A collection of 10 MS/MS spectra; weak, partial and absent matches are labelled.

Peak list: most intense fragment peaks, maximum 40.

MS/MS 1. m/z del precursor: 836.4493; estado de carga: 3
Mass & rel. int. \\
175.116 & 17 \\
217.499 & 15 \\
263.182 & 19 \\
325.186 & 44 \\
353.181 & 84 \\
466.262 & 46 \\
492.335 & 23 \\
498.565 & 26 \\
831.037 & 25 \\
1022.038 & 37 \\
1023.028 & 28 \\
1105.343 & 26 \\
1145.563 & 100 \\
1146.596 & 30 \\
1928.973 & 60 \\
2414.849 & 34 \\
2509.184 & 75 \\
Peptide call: [Gln->pyro-Glu]-QGALLLEQDGIIKPWMGGEISLR
Certainty: uncertain
Observed mass: 2506.326 Da
Labelled peaks: 175.116 = y1, 325.186 = a4, 353.181 = b4, 466.262 = b5, 1145.563 = y10, 1928.973 = y17

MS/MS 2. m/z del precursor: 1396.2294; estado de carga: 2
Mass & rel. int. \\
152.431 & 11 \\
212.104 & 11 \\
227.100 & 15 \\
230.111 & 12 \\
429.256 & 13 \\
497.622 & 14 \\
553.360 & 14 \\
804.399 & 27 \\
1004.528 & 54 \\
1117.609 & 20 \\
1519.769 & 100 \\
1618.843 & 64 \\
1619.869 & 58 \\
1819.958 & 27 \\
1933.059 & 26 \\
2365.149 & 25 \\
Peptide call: QTVVSDTELSIVESSVISLLQEAESK
Certainty: uncertain
Observed mass: 2790.444 Da
Labelled peaks: 212.104 = b2-18, 230.111 = b2, 804.399 = y7, 1004.528 = y9, 1117.609 = y10, 1519.769 = y14, 1618.843 = y15

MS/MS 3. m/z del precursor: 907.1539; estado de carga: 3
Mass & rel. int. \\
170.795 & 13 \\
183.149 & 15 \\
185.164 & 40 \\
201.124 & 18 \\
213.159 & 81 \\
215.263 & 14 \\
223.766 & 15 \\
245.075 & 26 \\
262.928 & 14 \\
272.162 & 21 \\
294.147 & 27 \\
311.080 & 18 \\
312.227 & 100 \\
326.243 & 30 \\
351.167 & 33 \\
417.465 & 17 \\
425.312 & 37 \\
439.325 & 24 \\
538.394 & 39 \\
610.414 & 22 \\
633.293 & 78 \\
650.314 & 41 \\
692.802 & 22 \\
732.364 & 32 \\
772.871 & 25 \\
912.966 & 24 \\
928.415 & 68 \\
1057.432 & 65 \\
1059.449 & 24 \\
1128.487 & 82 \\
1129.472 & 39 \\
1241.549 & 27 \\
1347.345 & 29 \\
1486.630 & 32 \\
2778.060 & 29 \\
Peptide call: VLVILLQTLLQDEIAEDYGELGM[Oxidation]K
Certainty: probable
Chemical formula: C122H203N27O40S; Matched intensity: 65%; Species: Homo sapiens; Observed mass: 2718.440 Da
Labelled peaks: 185.164 = a2, 213.159 = b2, 245.075 = internal DE, 294.147 = y2, 312.227 = b3, 326.243 = internal LVI, 351.167 = y3, 425.312 = b4, 439.325 = internal LVIL, 538.394 = b5, 633.293 = y6-17, 650.314 = y6, 928.415 = y8, 1057.432 = y9, 1128.487 = y10, 1241.549 = y11

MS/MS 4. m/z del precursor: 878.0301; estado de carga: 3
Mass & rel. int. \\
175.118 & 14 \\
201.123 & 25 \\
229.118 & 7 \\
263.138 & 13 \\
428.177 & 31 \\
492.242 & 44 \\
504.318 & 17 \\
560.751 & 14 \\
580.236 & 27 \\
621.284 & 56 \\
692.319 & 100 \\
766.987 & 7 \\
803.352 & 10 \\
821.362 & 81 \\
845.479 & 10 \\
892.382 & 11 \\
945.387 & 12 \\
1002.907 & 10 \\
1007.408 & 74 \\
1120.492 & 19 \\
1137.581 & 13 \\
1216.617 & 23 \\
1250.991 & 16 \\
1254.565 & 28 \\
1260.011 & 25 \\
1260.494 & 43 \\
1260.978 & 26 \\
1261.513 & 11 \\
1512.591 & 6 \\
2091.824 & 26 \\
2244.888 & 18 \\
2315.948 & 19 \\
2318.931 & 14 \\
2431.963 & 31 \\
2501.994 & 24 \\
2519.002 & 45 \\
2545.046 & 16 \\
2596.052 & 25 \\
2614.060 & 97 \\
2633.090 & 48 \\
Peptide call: AEGEGEPDSEREPESEGEPESETR
Certainty: uncertain
Observed mass: 2631.068 Da
Labelled peaks: 175.118 = y1, 492.242 = y4, 560.751 = y10^2+, 621.284 = y5, 1120.492 = y10, 1512.591 = b14, 2431.963 = y22

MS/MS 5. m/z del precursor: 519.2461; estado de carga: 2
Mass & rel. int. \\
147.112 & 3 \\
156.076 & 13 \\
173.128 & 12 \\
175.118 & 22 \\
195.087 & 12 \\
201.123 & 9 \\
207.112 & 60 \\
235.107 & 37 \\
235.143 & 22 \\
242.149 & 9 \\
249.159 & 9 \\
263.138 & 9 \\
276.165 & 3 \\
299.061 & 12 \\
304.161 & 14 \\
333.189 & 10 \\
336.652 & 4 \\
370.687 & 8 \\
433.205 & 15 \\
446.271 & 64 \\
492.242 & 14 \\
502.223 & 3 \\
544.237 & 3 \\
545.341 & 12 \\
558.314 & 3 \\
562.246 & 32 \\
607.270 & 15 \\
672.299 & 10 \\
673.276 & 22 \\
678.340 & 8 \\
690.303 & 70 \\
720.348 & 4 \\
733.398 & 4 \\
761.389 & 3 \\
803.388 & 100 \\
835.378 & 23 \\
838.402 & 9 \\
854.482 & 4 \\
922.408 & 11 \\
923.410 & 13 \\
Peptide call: AYLQEEER
Certainty: secure
Chemical formula: C44H68N12O17; Matched intensity: 56%; Species: Homo sapiens; Observed mass: 1036.478 Da
Labelled peaks: 175.118 = y1, 207.112 = a2, 235.107 = b2, 242.149 = internal LQ, 304.161 = y2, 336.652 = y5-18^2+, 433.205 = y3, 544.237 = y4-18, 562.246 = y4, 672.299 = y5-18, 673.276 = y5-17, 690.303 = y5, 803.388 = y6

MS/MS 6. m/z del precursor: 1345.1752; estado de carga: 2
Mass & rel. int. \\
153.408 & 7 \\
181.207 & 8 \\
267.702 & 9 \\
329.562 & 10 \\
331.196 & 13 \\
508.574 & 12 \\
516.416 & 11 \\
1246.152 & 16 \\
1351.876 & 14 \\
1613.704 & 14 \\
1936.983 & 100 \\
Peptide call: EEFSFIPSAALDLLDHMLTLDPSK
Certainty: uncertain
Observed mass: 2688.336 Da
Labelled peaks: 331.196 = y3, 1936.983 = y18

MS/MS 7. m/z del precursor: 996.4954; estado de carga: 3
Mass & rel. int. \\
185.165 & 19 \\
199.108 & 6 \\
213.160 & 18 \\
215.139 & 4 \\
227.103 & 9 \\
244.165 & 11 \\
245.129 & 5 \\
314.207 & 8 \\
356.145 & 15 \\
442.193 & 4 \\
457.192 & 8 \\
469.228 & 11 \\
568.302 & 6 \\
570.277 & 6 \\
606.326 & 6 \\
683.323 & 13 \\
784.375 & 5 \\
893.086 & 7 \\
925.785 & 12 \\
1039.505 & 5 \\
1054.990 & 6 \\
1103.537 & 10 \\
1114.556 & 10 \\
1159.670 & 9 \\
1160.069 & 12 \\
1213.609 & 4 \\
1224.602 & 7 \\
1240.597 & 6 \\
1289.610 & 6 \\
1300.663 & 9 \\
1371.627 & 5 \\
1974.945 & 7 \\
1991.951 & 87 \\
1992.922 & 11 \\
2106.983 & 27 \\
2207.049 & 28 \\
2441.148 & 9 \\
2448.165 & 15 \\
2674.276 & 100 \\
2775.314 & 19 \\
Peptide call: LISPELANM[Oxidation]IQIDSSEFSDHRAQIEK
Certainty: uncertain
Observed mass: 2986.464 Da
Labelled peaks: 199.108 = internal PE-28, 227.103 = internal PE, 314.207 = b3, 1213.609 = y10-17, 1224.602 = y21^2+, 1974.945 = b18-17, 1991.951 = b18, 2106.983 = b19, 2448.165 = y21, 2674.276 = y23

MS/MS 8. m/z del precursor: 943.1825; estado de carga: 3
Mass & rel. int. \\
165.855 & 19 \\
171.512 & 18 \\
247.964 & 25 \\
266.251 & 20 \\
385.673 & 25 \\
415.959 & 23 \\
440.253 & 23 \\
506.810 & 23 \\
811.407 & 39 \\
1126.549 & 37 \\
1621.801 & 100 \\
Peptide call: TIKPGGQILALNHISLEGFTFNMAVR
Certainty: uncertain
Observed mass: 2826.526 Da
Labelled peaks: 811.407 = y14^2+, 1621.801 = y14

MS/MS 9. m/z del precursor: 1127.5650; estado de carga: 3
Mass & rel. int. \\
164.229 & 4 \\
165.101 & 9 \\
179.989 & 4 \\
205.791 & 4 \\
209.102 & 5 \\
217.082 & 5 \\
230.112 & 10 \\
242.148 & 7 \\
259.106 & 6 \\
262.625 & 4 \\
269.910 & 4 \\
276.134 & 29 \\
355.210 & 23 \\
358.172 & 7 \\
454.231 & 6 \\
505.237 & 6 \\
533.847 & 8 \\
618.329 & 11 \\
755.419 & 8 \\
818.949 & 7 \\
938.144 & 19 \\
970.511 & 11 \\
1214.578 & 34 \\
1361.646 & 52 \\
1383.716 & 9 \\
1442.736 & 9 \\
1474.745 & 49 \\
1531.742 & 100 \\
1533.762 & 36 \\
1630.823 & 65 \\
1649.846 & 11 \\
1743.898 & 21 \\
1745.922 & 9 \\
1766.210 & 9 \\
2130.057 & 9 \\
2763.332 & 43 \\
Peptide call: FQSAAIGALQEASEAYLVGLFEDTNLCAIHAK
Certainty: probable
Chemical formula: C151H234N38O48S; Matched intensity: 68%; Species: Homo sapiens; Observed mass: 3379.673 Da
Labelled peaks: 209.102 = internal HA, 217.082 = internal SE, 230.112 = internal SAA, 242.148 = internal LQ, 259.106 = b2-17, 276.134 = b2, 355.210 = y3, 358.172 = internal QSAA, 505.237 = b5, 618.329 = b6, 755.419 = y7, 970.511 = y9, 1214.578 = y11, 1361.646 = y12, 1531.742 = y14, 1630.823 = y15, 1743.898 = y16, 2763.332 = y26

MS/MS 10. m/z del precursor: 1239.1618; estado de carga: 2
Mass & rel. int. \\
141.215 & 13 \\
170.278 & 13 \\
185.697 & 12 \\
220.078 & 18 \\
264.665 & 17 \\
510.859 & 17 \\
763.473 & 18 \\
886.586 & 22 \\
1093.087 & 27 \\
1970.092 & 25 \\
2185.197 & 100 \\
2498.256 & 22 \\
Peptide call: YEPLGLDAAGIEEAITAVGSFILK
Certainty: uncertain
Observed mass: 2476.309 Da
Labelled peaks: 763.473 = y7, 2185.197 = y22

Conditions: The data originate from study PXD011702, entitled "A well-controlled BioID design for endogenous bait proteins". Taxon: Homo sapiens. Peptides were generated by digestion with trypsin. Spectra were acquired on Q Exactive. Note that fragments of known charge are reported as if singly charged.